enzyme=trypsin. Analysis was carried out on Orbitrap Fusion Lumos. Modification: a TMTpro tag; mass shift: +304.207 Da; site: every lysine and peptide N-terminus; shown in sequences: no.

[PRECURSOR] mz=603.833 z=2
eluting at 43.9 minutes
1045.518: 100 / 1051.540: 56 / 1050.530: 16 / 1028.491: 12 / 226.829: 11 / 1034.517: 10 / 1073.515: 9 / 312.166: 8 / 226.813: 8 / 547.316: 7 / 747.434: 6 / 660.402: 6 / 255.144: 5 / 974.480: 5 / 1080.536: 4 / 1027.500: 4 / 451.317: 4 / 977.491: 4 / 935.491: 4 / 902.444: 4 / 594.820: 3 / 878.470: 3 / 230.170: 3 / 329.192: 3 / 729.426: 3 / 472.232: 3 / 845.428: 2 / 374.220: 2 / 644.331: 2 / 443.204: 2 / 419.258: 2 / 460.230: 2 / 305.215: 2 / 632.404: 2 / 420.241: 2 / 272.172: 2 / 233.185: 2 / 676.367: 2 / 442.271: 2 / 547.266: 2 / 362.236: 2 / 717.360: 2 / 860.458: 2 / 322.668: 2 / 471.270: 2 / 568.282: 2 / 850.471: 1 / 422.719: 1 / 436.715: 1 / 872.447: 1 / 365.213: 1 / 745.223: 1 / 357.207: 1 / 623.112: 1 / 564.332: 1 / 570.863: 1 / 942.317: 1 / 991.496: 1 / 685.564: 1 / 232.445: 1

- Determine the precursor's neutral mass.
  With 1.00728 as the proton mass, (m/z − 1.00728) × 2 = 1205.651 Da.

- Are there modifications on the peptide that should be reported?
  No, none.

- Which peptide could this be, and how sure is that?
  GGAGISMGPR
Assignment confidence: confident, 99%

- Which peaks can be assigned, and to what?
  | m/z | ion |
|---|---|
| 312.17 | y3-17 |
| 547.32 | b4 |
| 747.43 | b6 |
| 660.40 | b5 |
| 255.14 | y2-17 |
| 935.49 | b8 |
| 594.82 | prec-18^2 |
| 878.47 | b7 |
| 329.19 | y3 |
| 729.43 | b6-18 |
| 845.43 | y9 |
| 443.20 | y4-17 |
| 419.26 | b2 |
| 460.23 | y4 |
| 305.22 | tag ion |
| 632.40 | a5 |
| 272.17 | y2 |
| 547.27 | y5 |
| 362.24 | b1 |
| 717.36 | y7 |
| 860.46 | b7-18 |
| 850.47 | a7 |

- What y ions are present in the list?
  y2, y3, y4, y5, y7 and y9.

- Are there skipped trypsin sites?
  Missed sites: 0.

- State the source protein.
  Acyl-coenzyme A dehydrogenase (Bd2174, Q6ML47), residues 480 to 489.

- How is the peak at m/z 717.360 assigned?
  That's y7 at m/z 717.360, in other words the last 7 residues (GISMGPR), charge 1+.